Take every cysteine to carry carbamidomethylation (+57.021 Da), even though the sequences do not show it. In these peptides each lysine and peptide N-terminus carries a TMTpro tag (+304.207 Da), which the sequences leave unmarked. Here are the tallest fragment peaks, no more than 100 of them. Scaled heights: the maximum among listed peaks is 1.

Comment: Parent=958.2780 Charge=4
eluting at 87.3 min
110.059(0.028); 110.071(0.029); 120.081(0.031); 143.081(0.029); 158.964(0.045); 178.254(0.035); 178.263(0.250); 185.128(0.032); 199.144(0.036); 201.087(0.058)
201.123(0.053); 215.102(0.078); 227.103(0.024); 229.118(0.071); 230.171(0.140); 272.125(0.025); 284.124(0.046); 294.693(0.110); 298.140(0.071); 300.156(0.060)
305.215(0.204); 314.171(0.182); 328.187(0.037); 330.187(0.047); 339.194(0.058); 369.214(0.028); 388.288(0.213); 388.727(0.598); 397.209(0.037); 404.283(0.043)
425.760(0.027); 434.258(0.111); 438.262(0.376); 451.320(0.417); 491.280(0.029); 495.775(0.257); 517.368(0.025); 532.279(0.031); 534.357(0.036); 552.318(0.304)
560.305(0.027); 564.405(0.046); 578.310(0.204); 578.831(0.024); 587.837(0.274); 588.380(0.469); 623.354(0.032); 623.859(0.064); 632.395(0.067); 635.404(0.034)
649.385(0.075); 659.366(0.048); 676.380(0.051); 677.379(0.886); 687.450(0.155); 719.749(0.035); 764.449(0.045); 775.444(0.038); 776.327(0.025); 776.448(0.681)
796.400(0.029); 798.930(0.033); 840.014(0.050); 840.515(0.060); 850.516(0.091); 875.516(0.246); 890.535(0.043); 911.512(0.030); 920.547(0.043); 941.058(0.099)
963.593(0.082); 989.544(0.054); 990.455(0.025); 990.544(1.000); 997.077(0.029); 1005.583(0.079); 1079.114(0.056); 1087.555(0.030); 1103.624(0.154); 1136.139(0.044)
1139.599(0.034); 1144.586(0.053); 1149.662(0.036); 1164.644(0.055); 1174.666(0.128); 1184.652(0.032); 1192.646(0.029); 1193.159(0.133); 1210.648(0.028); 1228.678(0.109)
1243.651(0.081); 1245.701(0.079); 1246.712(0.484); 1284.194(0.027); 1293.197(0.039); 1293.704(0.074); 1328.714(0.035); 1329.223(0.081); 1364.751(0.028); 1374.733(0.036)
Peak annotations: 451.320 (y_1+ +K), 588.380 (y_2+ +H), 294.693 (y_2++), 687.450 (y_3+ +V), 850.516 (y_4+ +Y), 425.760 (y_4++), 963.593 (y_5+ +L), 1149.662 (y_7+ +GE), 1246.712 (y_8+ +P), 623.859 (y_8++), 840.014 (y_9++ +K), 890.535 (y_10++ +T), 941.058 (y_11++ +T), 1005.583 (y_12++ +E), 1079.114 (y_13++ +F), 719.749 (y_13+++), 1136.139 (y_14++ +N), 1164.644 (y_15++ +G), 1193.159 (y_16++ +G), 1228.678 (y_17++ +A), 1293.197 (y_18++ +E), 1328.714 (y_19++ +A), 434.258 (b_1+ +E), 491.280 (b_2+ +G), 578.310 (b_3+ +S), 677.379 (b_4+ +V), 776.448 (b_5+ +V), 875.516 (b_6+ +V), 990.544 (b_7+ +D), 1103.624 (b_8+ +L), 1174.666 (b_9+ +A), 1245.701 (b_10+ +A), 1374.733 (b_11+ +E), 1184.652 (y_16-NH3++), 560.305 (b_3-H2O+), 659.366 (b_4-H2O+), 649.385 (a_4+), 143.081 (internal AA), 185.128 (internal LA), 199.144 (internal VV), 201.087 (internal AE), 201.123 (internal DL-CO), 215.102 (internal VD), 229.118 (internal DL), 272.125 (internal AAE), 284.124 (internal PGE), 300.156 (internal DLA), 314.171 (internal VVD), 328.187 (internal VDL), 397.209 (internal PGEL), 534.357 (internal TK), 635.404 (internal TTK), 764.449 (internal ETTK), 110.071 (H immonium), 120.081 (F immonium), 305.215 (intact tag), 840.515 (y_9++ M+1), 1293.704 (y_18++ M+1), 1329.223 (y_19++ M+1)
Best match: EGSVVVDLAAEAGGNFETTKPGELYVHK (prob. 99%)
PTMs: only the fixed ones; Formula: C153[13C]21H276N36[15N]6O53; Protein: NAD(P) transhydrogenase, mitochondrial (Nnt, Q61941); Observed mass: 3829.083 Da; Order taken from the database: G22-E23

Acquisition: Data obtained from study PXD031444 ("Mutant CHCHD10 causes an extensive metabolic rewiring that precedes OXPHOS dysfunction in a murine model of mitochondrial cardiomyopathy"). This sample is of Mus musculus origin. Sample conditions: material: heart. Proteolysis: trypsin. MS2 spectra: HCD, acquired on Orbitrap Fusion Lumos.